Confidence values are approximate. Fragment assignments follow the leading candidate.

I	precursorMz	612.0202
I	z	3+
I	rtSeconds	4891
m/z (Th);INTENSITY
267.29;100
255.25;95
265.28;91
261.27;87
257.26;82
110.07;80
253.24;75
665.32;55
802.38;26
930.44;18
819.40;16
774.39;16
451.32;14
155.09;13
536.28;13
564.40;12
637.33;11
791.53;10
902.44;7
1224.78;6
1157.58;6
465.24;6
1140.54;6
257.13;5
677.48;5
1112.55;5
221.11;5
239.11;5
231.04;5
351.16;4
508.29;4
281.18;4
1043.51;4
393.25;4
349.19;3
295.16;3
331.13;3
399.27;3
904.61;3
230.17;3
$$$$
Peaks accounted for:
mz,ion
451.32,y1 +K(+304.21)
564.40,y2 +I
677.48,y3 +L
791.53,y4 +N
904.61,y5 +I
465.24,b1 +(+304.21)-C(+57.02)
536.28,b2 +A
665.32,b3 +E
802.38,b4 +H
930.44,b5 +Q
1157.58,b7 +IN
1140.54,b7-NH3
508.29,a2
637.33,a3
774.39,a4
902.44,a5
110.07,imm(H)
Matches:
#1 (+304.21)-C(+57.02)AEHQINLIK(+304.21) (very strong)
Modifications: a TMTpro tag on the N-terminus, carbamidomethylation on C1 and a TMTpro tag on K10 | Formula: C68[13C]14H138N18[15N]4O22S | Monoisotopic mass: 1833.0428 Da | Matched intensity: 32% | Backbone bonds with an ion: 9 of 9 | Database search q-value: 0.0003 | Precursor neutral mass: 1833.039 Da

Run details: The specimen is from Cricetulus griseus. Experimental condition: run type: fraction series; strain: CHO-K1 GS; material: cells; extract: tryptic peptides, high pH reversed-phase fraction; fraction: fraction 3. Cleaved with trypsin. Acquisition was done on timsTOF Pro.